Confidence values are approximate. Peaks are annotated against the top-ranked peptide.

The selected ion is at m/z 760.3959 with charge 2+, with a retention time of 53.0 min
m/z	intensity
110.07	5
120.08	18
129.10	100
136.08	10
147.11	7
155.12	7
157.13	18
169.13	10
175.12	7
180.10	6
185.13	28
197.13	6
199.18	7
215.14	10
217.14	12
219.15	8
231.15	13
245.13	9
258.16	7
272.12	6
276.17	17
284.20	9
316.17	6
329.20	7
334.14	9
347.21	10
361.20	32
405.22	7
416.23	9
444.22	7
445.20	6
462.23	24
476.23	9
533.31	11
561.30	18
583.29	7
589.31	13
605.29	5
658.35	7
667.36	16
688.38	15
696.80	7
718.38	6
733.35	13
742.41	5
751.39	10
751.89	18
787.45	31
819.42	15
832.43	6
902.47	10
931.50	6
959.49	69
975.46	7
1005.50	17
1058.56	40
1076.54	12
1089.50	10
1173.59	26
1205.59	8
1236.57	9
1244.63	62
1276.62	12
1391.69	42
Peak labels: immonium F = 120.08 | b2-H2O = 258.16 | internal DVG = 272.12 | b2 = 276.17 | b3-H2O = 329.20 | internal FAD = 334.14 | b3 = 347.21 | y2 = 361.20 | b4-H2O = 444.22 | b4-NH3 = 445.20 | b4 = 462.23 | a5 = 533.31 | b5 = 561.30 | y4 = 589.31 | b12++ = 658.35 | y5 = 688.38 | b7 = 733.35 | p-H2O++ = 751.39 | p-NH3++ = 751.89 | y6 = 787.45 | y7 = 902.47 | b9 = 931.50 | y8 = 959.49 | y9 = 1058.56 | y10 = 1173.59 | y11 = 1244.63 | y12 = 1391.69
Peptide matches: {"KFADVGDVVIDRW": "99%"}
Chemical formula: C70H106N18O20; Monoisotopic mass: 1518.7831 Da; Precursor error: -3.8 ppm; Matched intensity: 54%; Cleavages seen: 11 of 12; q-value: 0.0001; Organism: Psylliodes chrysocephalus; Observed mass: 1518.777 Da; Stretches of unproven order: I10-D11

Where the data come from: The material is from Psylliodes chrysocephalus. The study asks whether the microRNA pathway regulates obligatory summer dormancy (aestivation) in the cabbage stem flea beetle. Female adults fed dsRNA against Dicer-1 and Drosha, or control dsRNA against GFP, were sampled before aestivation (5 days) and during aestivation (15 days), with controls also at 30 days. Whole-body proteomes were compared by label-free quantification. Recorded for this sample: material: whole body, adult females (pool of 4). The protein sample was treated with trypsin for digestion. Instrument used: Q Exactive. Fragmentation used: HCD.